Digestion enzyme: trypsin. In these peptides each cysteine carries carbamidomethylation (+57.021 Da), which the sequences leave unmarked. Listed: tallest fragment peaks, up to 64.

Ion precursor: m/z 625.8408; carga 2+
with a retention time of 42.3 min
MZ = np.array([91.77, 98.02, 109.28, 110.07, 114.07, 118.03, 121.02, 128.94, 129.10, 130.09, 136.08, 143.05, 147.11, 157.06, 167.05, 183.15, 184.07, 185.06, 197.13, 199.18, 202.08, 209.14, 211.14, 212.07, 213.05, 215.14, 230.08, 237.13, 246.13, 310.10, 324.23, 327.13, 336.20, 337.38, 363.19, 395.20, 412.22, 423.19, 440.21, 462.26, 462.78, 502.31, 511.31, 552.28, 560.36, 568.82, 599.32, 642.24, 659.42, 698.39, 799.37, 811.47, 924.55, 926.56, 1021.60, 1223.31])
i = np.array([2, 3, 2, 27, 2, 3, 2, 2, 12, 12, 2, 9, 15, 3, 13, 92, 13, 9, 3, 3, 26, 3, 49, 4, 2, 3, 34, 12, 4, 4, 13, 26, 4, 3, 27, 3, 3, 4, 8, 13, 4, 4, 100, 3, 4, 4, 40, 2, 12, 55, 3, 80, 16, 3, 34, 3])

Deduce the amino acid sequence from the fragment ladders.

Charge 2+ and m/z 625.8408 put the neutral mass of the precursor at 1249.667 Da.

Series: y; read from: C-terminus; start: water plus a proton (19.018):
y1 147.11: +128.09 = K
y3 363.19: +216.08 = a gap that could be D + T, or E + S
y4 462.26: +99.07 = V
y5 599.32: +137.06 = H
y6 698.39: +99.07 = V
y7 811.47: +113.08 = L/I
y8 924.55: +113.08 = L/I
y9 1021.60: +97.05 = P
Gap from the last y ion to MH+: 229.07 = a gap that could be D + N

b ladder, read from the N-terminal end, beginning with a proton (1.007):
b2 230.08: +229.07 = a gap that could be D + N
b3 327.13: +97.05 = P
b4 440.21: +113.08 = L/I

From these steps alone: (229.07 Da)PLLVHV(216.08 Da)K. L stands for leucine or isoleucine, which have the same mass.

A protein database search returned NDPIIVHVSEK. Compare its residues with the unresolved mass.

229.07 Da is ND, whose residues add up to 229.070.
216.08 Da is SE, whose residues add up to 216.075.
Peptide mass: 1249.667 Da (calculated).

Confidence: 99%
Annotation: 147.11 -> y1 | 363.19 -> y3 | 462.26 -> y4 | 599.32 -> y5 | 698.39 -> y6 | 811.47 -> y7 | 924.55 -> y8 | 462.78 -> y8++ | 1021.60 -> y9 | 511.31 -> y9++ | 568.82 -> y10++ | 230.08 -> b2 | 327.13 -> b3 | 440.21 -> b4 | 129.10 -> y1-H2O | 130.09 -> y1-NH3 | 502.31 -> y9-H2O++ | 212.07 -> b2-H2O | 213.05 -> b2-NH3 | 310.10 -> b3-NH3 | 423.19 -> b4-NH3 | 202.08 -> a2 | 412.22 -> a4 | 183.15 -> internal-PI-CO | 209.14 -> internal-VH-CO | 211.14 -> internal-PI | 237.13 -> internal-VH | 324.23 -> internal-PII | 336.20 -> internal-VHV | 560.36 -> internal-PIIVH | 659.42 -> internal-PIIVHV | 110.07 -> imm(H)